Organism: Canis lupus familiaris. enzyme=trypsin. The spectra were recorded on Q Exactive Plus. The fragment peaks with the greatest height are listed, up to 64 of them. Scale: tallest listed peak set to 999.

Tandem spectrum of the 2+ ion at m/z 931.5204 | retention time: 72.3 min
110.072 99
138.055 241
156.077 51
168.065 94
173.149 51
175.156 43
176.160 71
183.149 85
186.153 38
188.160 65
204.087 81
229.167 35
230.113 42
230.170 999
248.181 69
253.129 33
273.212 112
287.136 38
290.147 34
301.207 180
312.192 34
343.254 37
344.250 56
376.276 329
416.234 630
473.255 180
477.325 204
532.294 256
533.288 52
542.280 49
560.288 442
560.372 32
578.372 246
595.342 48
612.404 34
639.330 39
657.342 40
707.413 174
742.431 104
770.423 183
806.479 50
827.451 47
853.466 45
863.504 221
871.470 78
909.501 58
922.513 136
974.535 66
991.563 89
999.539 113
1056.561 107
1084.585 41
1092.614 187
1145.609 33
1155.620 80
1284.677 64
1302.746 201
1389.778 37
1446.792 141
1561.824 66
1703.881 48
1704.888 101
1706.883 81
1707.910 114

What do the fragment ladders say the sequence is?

The neutral mass of the precursor (m/z 931.5204, 2+) is 1861.026 Da.

y-ion ladder, read starting at the C-terminus, from H2O plus a proton (19.018):
y1 376.276: +357.258 = K(+229.16)
y2 477.325: +101.049 = T
y3 578.372: +101.047 = T
y4 707.413: +129.041 = E
y5 806.479: +99.066 = V
y6 863.504: +57.025 = G
y7 991.563: +128.059 = Q
y8 1092.614: +101.051 = T
y10 1302.746: +210.132 = possibly L/I + P
y11 1389.778: +87.032 = S
y12 1446.792: +57.014 = G
y13 1561.824: +115.032 = D
The gap from the last y ion to the whole peptide (MH+) is 300.21, which corresponds to A with the terminal +229.16

The b-ion series, read from the N-terminus, with a start of 1.007 (one proton):
b1 301.207: +300.200 = A with the terminal +229.16
b2 416.234: +115.027 = D
b3 473.255: +57.021 = G
b4 560.288: +87.033 = S
b5 657.342: +97.054 = P
b6 770.423: +113.081 = L/I
b7 871.470: +101.047 = T
b8 999.539: +128.069 = Q
b9 1056.561: +57.022 = G
b10 1155.620: +99.059 = V
b11 1284.677: +129.057 = E
MH+ less water exceeds the last b ion by 559.35, corresponding to an unresolved gap

Match: (tmt)-ADGSPITQGVETTK(tmt), calculated mass 1861.020 Da. Note that the steps do not separate L from I.

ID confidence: 99%
Peak assignments: 230.113 (TQ internal); 230.170 (tag ion); 273.212 (a1+); 287.136 (TQG internal); 301.207 (b1+); 312.192 (PIT internal); 376.276 (y1+); 416.234 (b2+); 473.255 (b3+); 477.325 (y2+); 532.294 (a4+); 542.280 (b4-H2O+); 560.288 (b4+); 578.372 (y3+); 639.330 (b5-H2O+); 657.342 (b5+); 707.413 (y4+); 742.431 (a6+); 770.423 (b6+); 806.479 (y5+); 853.466 (b7-H2O+); 863.504 (y6+); 871.470 (b7+); 922.513 (p-H2O++); 974.535 (y7-NH3+); 991.563 (y7+); 999.539 (b8+); 1056.561 (b9+); 1092.614 (y8+); 1155.620 (b10+); 1284.677 (b11+); 1302.746 (y10+); 1389.778 (y11+); 1446.792 (y12+); 1561.824 (y13+)